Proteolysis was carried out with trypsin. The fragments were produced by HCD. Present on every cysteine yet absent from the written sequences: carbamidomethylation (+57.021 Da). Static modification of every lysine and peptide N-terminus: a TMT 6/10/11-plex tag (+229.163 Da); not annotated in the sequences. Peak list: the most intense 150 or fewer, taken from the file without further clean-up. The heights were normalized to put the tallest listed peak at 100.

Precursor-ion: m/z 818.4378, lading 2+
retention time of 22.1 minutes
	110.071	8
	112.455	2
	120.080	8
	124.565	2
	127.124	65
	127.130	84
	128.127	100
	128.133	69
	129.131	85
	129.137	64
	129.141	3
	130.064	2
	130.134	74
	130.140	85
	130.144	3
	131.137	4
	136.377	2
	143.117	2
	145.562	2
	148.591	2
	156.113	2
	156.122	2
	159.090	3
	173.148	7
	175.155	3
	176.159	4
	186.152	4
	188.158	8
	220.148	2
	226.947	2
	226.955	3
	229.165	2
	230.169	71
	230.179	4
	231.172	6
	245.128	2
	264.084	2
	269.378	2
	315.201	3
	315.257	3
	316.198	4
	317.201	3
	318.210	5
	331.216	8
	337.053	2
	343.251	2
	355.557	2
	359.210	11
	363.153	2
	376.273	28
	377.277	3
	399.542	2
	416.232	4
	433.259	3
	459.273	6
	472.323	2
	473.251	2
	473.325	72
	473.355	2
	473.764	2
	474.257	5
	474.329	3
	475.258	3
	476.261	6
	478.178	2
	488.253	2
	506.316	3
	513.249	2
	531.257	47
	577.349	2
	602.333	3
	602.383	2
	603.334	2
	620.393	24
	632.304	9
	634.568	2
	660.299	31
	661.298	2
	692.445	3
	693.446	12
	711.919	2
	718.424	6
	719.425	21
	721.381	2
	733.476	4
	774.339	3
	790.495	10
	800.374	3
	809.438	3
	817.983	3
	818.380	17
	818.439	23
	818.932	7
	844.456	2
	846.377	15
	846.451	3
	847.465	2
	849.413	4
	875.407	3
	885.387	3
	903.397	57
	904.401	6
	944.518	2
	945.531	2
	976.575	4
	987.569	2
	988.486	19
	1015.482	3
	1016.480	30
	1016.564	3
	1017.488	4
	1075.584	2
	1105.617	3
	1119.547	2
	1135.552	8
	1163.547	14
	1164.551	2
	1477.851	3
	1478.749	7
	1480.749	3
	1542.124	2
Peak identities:
y1 +K: 376.273
y2 +P: 473.325
y3 +F: 620.393
y4 +I: 733.476
y5 +G: 790.495
y6 +W: 976.575
y7 +E: 1105.617
b1 +E: 359.210
b2 +G: 416.232
b3 +D: 531.257
b4 +E: 660.299
b5 +W: 846.377
b6 +G: 903.397
b7 +I: 1016.480
b8 +F: 1163.547
y3-H2O: 602.383
b3-H2O: 513.249
b6-H2O: 885.387
a1: 331.216
a4: 632.304
a5: 818.380
a6: 875.407
a7: 988.486
a8: 1135.552
p-H2O++: 809.438
p++: 818.439
internal-FP: 245.128
imm F: 120.080
imm W: 159.090
tag ion: 230.169
reporter: 127.124
reporter: 127.130
reporter: 128.127
reporter: 128.133
reporter: 129.131
reporter: 129.137
reporter: 129.141
reporter: 130.134
reporter: 130.140
reporter: 130.144
reporter: 131.137
tag ion isotope: 231.172
y1 isotope: 377.277
b4 isotope: 661.298
b6 isotope: 904.401
b7 isotope: 1017.488
b8 isotope: 1164.551
Candidate peptides:
1) EGDEWGIFPK - 99%
Mods: only the fixed ones
Chemical formula: C71[13C]8H116N14[15N]2O21
Precursor mass error: -6.1 ppm
Share of listed intensity explained: 83%
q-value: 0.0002
Observed mass: 1634.861 Da
Residues whose order the peaks leave open: none